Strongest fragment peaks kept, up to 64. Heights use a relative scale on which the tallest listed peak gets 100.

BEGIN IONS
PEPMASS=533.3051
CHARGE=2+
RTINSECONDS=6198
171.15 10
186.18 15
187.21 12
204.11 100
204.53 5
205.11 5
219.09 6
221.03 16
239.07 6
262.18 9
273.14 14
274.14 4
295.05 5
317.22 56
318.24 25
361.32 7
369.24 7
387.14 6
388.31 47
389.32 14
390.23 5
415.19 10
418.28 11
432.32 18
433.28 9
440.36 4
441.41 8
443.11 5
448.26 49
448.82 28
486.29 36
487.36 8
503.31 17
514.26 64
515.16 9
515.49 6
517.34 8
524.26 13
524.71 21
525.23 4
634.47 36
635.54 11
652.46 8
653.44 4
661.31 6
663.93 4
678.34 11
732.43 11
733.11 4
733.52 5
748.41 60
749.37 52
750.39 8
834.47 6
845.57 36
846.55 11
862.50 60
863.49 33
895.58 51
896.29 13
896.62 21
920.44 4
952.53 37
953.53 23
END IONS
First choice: LGFNVFAIGK
P(correct): 99%
Mods: none | Molecular formula: C52H80N12O12 | Bond coverage: 7 of 9 | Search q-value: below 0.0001 | Source protein: UDP-glucose 6-dehydrogenase (AB1Y20_010928, A0AB34IPW3) | Order not shown by the fragments: V5-F6, G9-K10
Peak labels: {"b2": 171.15, "y2-18": 186.18, "y2": 204.11, "y3": 317.22, "b3": 318.24, "y4": 388.31, "y4 M+1": 389.32, "b4-17": 415.19, "b4": 432.32, "y8^2": 448.26, "a5": 503.31, "b5-17": 514.26, "b5-17 M+1": 515.16, "y5-18": 517.34, "parent-18^2": 524.26, "y6": 634.47, "y6 M+1": 635.54, "b6-17": 661.31, "b6": 678.34, "b7-17": 732.43, "y7": 748.41, "a8": 834.47, "b8": 862.50, "b8 M+1": 863.49, "y8": 895.58, "y9": 952.53, "y9 M+1": 953.53}

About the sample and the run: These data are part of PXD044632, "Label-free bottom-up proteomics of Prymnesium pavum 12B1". Sample organism: Prymnesium parvum. Cleavage enzyme: trypsin. MS/MS on Orbitrap Fusion, fragmentation by CID. Fragments were measured at unit resolution, so match them within 0.5 m/z.